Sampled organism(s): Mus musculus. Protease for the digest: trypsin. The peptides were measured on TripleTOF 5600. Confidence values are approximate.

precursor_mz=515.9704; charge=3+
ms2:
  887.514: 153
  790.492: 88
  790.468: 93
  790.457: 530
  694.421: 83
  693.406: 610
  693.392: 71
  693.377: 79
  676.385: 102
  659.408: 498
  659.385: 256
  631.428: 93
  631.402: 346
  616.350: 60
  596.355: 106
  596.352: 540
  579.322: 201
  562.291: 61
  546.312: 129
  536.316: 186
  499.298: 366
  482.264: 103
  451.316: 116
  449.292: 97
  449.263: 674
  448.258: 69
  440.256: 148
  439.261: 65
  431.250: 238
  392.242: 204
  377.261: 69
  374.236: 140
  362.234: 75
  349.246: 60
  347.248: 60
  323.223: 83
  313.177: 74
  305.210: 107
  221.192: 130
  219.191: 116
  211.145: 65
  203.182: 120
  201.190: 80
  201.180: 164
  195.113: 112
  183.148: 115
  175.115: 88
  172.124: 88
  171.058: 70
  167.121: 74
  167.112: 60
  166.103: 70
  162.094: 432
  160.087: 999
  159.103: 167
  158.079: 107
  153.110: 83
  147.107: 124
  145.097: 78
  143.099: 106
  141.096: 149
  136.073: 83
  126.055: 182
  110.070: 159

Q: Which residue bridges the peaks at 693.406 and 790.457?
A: Gap 97.051: proline (P), residue mass 97.053.

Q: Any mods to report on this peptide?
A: Affirmative: an iTRAQ 8-plex tag on the N-terminus.

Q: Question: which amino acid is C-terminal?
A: R (arginine).

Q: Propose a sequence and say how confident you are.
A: [iTRAQ8plex]-SGPLPPPPPINR (confidence 99%)

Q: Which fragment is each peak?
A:
m/z 175.115: y1
m/z 183.148: internal PL-28
m/z 195.113: internal PP
m/z 211.145: internal PL
m/z 305.210: whole tag
m/z 392.242: b1
m/z 431.250: b2-18
m/z 449.263: b2
m/z 482.264: y4-17
m/z 499.298: y4
m/z 546.312: b3
m/z 579.322: y5-17
m/z 596.352: y5
m/z 659.408: b4
m/z 676.385: y6-17
m/z 693.406: y6
m/z 790.457: y7
m/z 887.514: y8

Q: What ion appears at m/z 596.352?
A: The ion y5 accounts for m/z 596.352: the last 5 residues (PPINR), charge 1+.